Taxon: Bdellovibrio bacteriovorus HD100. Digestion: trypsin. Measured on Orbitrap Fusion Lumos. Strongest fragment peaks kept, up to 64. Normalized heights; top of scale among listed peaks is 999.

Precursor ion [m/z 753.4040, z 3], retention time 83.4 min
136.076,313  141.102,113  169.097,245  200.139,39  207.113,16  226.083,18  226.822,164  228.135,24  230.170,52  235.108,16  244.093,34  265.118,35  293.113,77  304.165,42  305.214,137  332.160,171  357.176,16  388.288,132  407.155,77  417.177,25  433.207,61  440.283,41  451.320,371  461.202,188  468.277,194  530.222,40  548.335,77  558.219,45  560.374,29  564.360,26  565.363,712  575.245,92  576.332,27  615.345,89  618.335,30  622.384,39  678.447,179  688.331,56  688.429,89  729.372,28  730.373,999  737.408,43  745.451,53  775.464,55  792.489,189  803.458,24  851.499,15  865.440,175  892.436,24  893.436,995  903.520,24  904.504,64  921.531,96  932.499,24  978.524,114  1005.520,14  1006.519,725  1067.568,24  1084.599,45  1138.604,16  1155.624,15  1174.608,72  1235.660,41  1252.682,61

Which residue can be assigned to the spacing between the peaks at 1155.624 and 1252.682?
The gap is 97.058, which matches proline (P), residue mass 97.053.

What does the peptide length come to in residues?
13 residues in total.

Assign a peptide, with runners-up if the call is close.
  (tmtpro)-YFDYIPAYENLNK(tmtpro) (prob. 0.99)

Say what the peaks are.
{"136.08": "imm. Y", "141.10": "int. PA-CO", "169.10": "int. PA", "200.14": "int. NL-CO", "207.11": "int. AY-CO", "226.08": "int. EN-H2O", "228.14": "int. NL", "235.11": "int. AY", "244.09": "int. EN", "265.12": "int. YE-CO", "293.11": "int. YE", "305.21": "intact tag", "332.16": "int. PAY", "357.18": "int. ENL", "407.16": "int. YEN", "440.28": "a1+", "451.32": "y1+", "461.20": "int. PAYE", "468.28": "b1+", "548.34": "y2-NH3+", "565.36": "y2+", "575.25": "int. PAYEN", "615.35": "b2+", "618.34": "y8-NH3++", "678.45": "y3+", "688.33": "int. PAYENL", "730.37": "b3+", "775.46": "y4-NH3+", "792.49": "y4+", "865.44": "a4+", "893.44": "b4+", "903.52": "y5-H2O+", "904.50": "y5-NH3+", "921.53": "y5+", "978.52": "a5+", "1006.52": "b5+", "1067.57": "y6-NH3+", "1084.60": "y6+", "1138.60": "y7-NH3+", "1155.62": "y7+", "1174.61": "b7+", "1235.66": "y8-NH3+", "1252.68": "y8+"}
Probably mixed in: (tmtpro)-IAAQGPFDGVFIDGNK(tmtpro) (3+, m/z 753.09): b3+ 560.37, y3+ 622.38, b4+ 688.43, y4+ 737.41, b5+ 745.45